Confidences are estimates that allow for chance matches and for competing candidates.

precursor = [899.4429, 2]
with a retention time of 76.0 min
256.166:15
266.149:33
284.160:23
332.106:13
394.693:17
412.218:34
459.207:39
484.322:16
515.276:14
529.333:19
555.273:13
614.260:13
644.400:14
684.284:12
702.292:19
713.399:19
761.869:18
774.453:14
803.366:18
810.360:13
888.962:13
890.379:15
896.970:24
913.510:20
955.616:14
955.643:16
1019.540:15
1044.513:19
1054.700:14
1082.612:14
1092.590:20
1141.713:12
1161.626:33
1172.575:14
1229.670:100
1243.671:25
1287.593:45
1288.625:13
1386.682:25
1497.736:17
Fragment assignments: y9 = 1044.513, y10 +Q = 1172.575, y11 +D = 1287.593, y12 +V = 1386.682, b2 +(+42.01)-IQ = 284.160, b3 +Q = 412.218, b2-H2O = 266.149, a2 = 256.166
Sequence: (+42.01)-IQQVDQGIDFFFGNK 35%
Observed mass: 1796.871 Da

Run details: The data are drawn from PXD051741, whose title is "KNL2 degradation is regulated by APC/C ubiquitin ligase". The sample material stems from Arabidopsis thaliana. Conditions of this sample: extract: IgG bead affinity purification, in-gel tryptic digest. Digestion: trypsin. What were the spectra measured on? maXis.